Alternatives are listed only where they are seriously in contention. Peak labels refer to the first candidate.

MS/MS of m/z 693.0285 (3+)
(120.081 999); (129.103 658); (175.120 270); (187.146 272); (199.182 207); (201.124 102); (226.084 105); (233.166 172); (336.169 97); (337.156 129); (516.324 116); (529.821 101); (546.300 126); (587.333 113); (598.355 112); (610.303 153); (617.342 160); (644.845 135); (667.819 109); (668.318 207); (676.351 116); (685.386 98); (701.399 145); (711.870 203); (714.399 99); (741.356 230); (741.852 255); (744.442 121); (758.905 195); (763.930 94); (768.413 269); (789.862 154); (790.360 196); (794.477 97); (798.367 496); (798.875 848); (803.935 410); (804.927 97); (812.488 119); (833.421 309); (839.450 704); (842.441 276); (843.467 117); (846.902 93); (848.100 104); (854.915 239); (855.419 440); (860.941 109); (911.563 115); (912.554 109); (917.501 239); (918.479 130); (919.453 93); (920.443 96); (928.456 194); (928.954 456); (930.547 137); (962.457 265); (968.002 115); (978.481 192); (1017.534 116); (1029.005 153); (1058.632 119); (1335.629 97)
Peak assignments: y1 = 175.120 | y11²⁺ = 676.351 | y12²⁺ = 711.870 | y13²⁺ = 768.413 | y14²⁺ = 803.935 | y15²⁺ = 839.450 | y17²⁺ = 917.501 | b2-H2O = 226.084
Interpretation: ENGVAALATAIRWDEHPAR, probability 0.90
Mods: none
Error: +6.5 ppm
Explained intensity: 17%
Bonds covered: 7 of 18
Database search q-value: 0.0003
Precursor neutral mass: 2076.064 Da
Residues the ladder does not order: E1-N2, G3-V4, T9-A18

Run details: Recorded for this sample: material: cells; genotype: wild type; treatment: electron donor: ethanol; dose: 20 mM; medium: sulfate basal medium with cobalt and vitamin B12; time: mid-exponential phase. Enzyme: trypsin. Acquisition details: instrument Orbitrap Exploris 480, fragmentation HCD.